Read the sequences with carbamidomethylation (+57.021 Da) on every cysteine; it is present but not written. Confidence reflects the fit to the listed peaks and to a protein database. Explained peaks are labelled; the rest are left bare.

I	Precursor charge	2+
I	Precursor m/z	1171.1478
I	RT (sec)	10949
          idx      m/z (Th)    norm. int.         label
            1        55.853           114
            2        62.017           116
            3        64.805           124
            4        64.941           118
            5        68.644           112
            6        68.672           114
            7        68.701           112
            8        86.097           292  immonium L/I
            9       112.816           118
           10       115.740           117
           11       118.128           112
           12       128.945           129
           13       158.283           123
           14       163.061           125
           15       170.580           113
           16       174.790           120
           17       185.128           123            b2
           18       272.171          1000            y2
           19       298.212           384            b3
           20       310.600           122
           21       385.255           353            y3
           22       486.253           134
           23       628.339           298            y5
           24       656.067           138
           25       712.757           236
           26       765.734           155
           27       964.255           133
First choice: AILLSAEDYLQGVIGAVNELPR
Probability: 0.60
Not ruled out: none close
Observed mass: 2340.281 Da

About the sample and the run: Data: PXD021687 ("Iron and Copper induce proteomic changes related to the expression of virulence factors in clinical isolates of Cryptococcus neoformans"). Sample origin: Cryptococcus neoformans VNI. Sample details: strain: clinical isolate 2807 (VNI); material: cytoplasmic protein extract of yeast cells; medium: minimal medium. Cleavage enzyme: trypsin. Measured on Q Exactive HF.